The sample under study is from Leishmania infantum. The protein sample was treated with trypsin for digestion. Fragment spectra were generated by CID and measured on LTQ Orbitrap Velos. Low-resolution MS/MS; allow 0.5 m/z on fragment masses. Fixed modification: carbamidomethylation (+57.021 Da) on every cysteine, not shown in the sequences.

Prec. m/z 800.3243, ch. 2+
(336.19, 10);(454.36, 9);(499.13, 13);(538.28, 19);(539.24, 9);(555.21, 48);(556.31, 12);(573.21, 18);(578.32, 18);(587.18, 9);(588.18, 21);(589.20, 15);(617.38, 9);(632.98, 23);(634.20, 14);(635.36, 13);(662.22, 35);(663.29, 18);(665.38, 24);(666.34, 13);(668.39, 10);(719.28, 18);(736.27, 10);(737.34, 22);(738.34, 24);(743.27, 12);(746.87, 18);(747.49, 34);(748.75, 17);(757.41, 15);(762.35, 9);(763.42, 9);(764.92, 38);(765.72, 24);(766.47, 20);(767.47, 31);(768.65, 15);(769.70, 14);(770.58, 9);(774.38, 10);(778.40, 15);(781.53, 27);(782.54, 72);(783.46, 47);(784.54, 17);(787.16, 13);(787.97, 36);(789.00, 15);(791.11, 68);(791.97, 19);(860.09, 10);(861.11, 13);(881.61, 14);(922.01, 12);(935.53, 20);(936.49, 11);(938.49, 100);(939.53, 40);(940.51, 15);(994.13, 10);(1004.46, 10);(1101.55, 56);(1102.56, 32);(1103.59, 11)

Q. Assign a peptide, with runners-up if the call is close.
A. GYDYYGDTSNM[Oxidation]AAR - 99%

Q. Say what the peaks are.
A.
  938.49 y9
  791.11 precursor-H2O^2
  1101.55 y10
  939.53 y9 isotope
  662.22 b5
  1102.56 y10 isotope
  665.38 y6
  632.98 y11^2
  935.53 b8
  766.47 y7
  663.29 b5 isotope
  578.32 y5
  719.28 b6
  666.34 y6 isotope
  499.13 b4
  936.49 b8 isotope
  1004.46 b9-H2O
  336.19 b3

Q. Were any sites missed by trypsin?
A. None were missed.

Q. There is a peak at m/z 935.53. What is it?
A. The peak at m/z 935.53 is b8: the first 8 residues (GYDYYGDT), charge 1+.

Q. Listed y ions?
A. y5, y6, y7, y9, y10 and y11.

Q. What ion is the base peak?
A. Ion: y9. m/z: 938.49. Corresponds to the last 9 residues (GDTSNMAAR), charge 1+.